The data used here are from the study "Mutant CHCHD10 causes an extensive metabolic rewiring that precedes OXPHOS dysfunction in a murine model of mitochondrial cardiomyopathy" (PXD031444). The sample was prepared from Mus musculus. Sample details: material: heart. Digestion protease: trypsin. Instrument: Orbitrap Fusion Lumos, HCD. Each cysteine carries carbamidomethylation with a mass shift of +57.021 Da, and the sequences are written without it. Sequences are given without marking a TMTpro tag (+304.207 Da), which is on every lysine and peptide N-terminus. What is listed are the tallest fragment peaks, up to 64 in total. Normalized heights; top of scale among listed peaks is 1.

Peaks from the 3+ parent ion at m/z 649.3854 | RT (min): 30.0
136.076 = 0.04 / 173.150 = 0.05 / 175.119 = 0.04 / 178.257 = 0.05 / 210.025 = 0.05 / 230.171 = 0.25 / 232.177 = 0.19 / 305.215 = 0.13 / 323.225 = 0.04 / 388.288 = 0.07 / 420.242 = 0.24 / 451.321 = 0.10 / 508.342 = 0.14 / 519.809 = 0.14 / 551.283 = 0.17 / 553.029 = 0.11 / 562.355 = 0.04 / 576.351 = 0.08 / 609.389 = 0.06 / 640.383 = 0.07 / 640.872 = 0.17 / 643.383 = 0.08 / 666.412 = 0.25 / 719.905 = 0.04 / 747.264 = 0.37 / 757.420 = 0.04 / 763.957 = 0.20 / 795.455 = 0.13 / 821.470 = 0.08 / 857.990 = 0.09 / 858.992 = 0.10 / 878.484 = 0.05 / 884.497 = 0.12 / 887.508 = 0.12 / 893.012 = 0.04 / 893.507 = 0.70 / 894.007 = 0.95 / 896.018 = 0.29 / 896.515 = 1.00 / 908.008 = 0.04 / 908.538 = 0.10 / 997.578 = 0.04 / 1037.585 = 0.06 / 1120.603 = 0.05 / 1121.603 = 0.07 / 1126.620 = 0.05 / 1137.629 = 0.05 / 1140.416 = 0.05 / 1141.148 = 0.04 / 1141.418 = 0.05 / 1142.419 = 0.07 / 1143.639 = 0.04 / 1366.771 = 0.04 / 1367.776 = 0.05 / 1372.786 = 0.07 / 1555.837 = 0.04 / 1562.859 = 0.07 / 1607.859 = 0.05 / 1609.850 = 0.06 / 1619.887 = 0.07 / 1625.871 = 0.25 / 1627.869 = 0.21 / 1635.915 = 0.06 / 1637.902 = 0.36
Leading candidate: DGKELEGTGK [very high]
Mods: only the fixed ones; Calculated monoisotopic mass: 1945.1302 Da; Bonds covered: 8 of 9; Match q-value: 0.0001; From protein: Titin (Ttn, A2ASS6); Residues: 23287-23296; Organism: Mus musculus; Stretches of unproven order: G2-K3
Fragment matches:
305.215  intact tag
420.242  b(1)
451.321  y(1)
508.342  y(2)
519.809  b(4)²⁺
576.351  b(5)²⁺
609.389  y(3)
640.872  b(6)²⁺
643.383  precursor-H2O³⁺
666.412  y(4)
719.905  b(8)²⁺
763.957  y(9)²⁺
795.455  y(5)
908.538  y(6)
1037.585  y(7)